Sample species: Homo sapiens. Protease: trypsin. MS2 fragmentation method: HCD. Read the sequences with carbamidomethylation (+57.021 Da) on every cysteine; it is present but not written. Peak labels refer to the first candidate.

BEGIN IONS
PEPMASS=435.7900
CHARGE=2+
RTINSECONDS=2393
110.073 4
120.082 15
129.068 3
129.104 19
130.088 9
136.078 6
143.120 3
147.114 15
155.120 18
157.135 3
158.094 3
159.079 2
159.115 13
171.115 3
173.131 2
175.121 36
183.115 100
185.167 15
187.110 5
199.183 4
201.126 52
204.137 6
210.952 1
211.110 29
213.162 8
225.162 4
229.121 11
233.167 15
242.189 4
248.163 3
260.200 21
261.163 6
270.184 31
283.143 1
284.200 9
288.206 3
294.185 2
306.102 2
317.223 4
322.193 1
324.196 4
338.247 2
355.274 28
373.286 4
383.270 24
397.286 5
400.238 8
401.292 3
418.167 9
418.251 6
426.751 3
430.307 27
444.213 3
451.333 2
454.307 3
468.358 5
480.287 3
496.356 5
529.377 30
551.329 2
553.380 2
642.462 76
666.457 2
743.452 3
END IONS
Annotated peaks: y_1 (147.114), y_2 (260.200), y_3 (373.286), y_4 (430.307), y_5 (529.377), y_6 (642.462), b_2 (229.121), y_1-18 (129.104), y_1-17 (130.088), y_2-18 (242.189), y_3-18 (355.274), b_2-18 (211.110), b_3-18 (324.196), b_5-18 (480.287), a_2 (201.126), int(IVG) (270.184), int(GLI) (284.200), int(IVGL) (383.270)
Top candidate: [+42.0106]-SVIVGLIK
Match confidence: high, 99%
PTMs: acetylation on the N-terminus | Calculated mass: 869.5586 Da | Precursor mass error: +7.9 ppm | Share of listed intensity explained: 53% | Backbone bonds with an ion: 6 of 7 | From protein: Ubiquitin-conjugating enzyme E2 variant 3 (UEVLD, Q8IX04) | Organism: Homo sapiens | Observed mass: 869.565 Da